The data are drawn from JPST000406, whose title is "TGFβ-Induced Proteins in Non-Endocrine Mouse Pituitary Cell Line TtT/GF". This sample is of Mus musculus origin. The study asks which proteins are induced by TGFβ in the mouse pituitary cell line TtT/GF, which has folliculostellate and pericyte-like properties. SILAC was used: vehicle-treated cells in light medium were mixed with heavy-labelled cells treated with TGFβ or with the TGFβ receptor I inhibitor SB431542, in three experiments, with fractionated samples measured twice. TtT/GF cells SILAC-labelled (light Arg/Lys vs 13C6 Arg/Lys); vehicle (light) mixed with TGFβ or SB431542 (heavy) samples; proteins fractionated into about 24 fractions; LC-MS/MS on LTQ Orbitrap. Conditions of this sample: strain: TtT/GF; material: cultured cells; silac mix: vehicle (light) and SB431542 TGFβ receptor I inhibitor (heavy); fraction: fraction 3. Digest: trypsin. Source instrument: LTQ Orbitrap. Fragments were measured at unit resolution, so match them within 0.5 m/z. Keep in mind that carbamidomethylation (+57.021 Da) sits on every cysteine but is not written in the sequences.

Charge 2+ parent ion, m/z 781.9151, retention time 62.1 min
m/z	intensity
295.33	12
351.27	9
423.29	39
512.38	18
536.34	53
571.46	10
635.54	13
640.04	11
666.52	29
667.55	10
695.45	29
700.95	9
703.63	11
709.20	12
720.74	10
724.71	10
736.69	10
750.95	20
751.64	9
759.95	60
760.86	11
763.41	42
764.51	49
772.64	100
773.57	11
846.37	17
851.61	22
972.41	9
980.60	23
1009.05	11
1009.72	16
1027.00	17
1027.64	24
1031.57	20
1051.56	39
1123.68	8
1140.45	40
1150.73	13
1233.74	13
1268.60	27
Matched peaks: 295.33 = y2, 423.29 = y3, 536.34 = y4, 635.54 = y5, 736.69 = y6, 851.61 = y7, 980.60 = y8, 1051.56 = y9, 1150.73 = y10, 640.04 = y11^2, 512.38 = b5, 1027.64 = b10, 1140.45 = b11, 1268.60 = b12, 695.45 = b7-NH3, 1009.72 = b10-H2O, 1123.68 = b11-NH3, 772.64 = precursor-H2O^2
Matches:
* NVAQVAEDTVLQNR[+6.0201]	very high
Mods: a heavy SILAC label on R14 | Error: +0.1 ppm | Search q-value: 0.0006 | Residues the ladder does not order: N1-A3, N13-R14